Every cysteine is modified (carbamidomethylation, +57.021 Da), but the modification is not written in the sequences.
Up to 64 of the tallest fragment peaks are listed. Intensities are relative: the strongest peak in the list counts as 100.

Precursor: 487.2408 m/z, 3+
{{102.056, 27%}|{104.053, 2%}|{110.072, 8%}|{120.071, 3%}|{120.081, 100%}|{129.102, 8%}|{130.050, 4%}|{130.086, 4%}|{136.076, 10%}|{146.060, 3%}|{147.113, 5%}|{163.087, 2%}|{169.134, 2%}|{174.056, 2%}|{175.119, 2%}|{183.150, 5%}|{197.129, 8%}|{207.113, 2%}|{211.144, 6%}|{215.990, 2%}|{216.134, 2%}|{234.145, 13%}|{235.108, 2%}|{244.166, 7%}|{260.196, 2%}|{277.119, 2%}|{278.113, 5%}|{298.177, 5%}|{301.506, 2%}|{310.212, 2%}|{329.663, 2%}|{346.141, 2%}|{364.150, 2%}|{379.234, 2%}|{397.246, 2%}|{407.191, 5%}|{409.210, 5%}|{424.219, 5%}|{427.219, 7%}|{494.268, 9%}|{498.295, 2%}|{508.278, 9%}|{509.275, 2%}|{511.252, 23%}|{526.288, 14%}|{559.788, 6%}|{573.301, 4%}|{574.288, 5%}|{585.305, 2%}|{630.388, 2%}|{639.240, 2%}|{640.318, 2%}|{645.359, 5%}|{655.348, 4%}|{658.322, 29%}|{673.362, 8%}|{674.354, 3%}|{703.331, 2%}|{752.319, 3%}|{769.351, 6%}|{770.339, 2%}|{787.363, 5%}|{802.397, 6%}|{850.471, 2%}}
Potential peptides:
1. VPLSEFEFSW[Trp->Kynurenin]SK: fairly confident, 90%
Formula: C69H98N14O21
Error: -1.7 ppm
Bond coverage: 10 of 11
Precursor neutral mass: 1458.701 Da
Order taken from the database: V1-P2
What each peak is: imm(F) 120.081, y5+ 658.322, imm(E) 102.056, y4+ 511.252, b5+ 526.288, y2+ 234.145, b5-H2O+ 508.278, b6+ 673.362, b2+ 197.129, y1-H2O+ 129.102, internal PLSE 427.219, b7+ 802.397, y6-H2O+ 769.351, internal PL 211.144, internal PLSEF 574.288, a6+ 645.359, y1+ 147.113, y6+ 787.363, y3-NH3+ 407.191, internal PL-CO 183.150, y3+ 424.219, internal SW[Trp->Kynurenin] 278.113, internal PLS 298.177, b6-H2O+ 655.348, y1-NH3+ 130.086, internal PLSEFE 703.331, a5+ 498.295, b4-H2O+ 379.234, b4+ 397.246, internal SEF 364.150, y5++ 329.663, internal FS-CO 207.113, a2+ 169.134, internal SEF-H2O 346.141, internal EF 277.119, internal FS 235.108, y6-NH3+ 770.339, y2-H2O+ 216.134, b3+ 310.212

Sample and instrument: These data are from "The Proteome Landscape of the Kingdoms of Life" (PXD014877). Recorded for this sample: organism: Gallus gallus; fraction: high-pH fraction 7. Proteins were digested with trypsin. Instrument and fragmentation method: Q Exactive, HCD.